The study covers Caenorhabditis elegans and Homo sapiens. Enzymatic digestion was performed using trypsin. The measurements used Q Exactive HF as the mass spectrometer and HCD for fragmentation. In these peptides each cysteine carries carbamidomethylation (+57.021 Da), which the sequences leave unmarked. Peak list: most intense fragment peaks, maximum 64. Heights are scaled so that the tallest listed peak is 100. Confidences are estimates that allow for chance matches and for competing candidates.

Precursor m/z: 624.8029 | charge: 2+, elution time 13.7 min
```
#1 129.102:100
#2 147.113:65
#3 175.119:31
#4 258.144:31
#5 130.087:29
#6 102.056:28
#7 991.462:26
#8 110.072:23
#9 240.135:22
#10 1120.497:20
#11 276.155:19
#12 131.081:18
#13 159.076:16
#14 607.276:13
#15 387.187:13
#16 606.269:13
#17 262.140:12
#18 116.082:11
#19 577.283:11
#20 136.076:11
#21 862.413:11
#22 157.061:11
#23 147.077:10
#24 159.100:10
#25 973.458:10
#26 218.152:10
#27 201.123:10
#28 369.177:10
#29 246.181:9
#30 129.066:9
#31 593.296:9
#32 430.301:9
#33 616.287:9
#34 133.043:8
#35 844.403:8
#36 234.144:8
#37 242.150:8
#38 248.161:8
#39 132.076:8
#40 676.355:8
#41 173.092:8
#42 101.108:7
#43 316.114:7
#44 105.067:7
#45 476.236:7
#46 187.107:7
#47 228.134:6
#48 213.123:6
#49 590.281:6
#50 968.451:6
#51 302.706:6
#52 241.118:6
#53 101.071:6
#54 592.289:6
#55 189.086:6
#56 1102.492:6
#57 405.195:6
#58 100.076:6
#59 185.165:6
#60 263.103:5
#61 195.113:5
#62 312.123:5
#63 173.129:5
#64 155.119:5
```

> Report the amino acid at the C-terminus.
Lysine, written K.

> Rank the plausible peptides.
KEEGEVTAEEK, 0.99

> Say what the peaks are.
mz,ion
101.108,a1
102.056,imm(E)
129.102,y1-18
130.087,y1-17
147.113,y1
240.135,b2-18
241.118,b2-17
258.144,b2
276.155,y2
316.114,int EEG
369.177,b3-18
387.187,b3
405.195,y3
476.236,y4
577.283,y5
616.287,precursor-17^2
676.355,y6
844.403,b8
862.413,y8
973.458,b9
991.462,y9
1102.492,b10
1120.497,y10

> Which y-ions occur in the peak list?
y1, y2, y3, y4, y5, y6, y8, y9 and y10.

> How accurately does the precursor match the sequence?
Referenced to the computed m/z of 624.8013, the error is +2.5 ppm.

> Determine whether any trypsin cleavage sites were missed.
1, on the C-terminal side of K1.

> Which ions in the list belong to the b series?
b2, b3, b8, b9 and b10.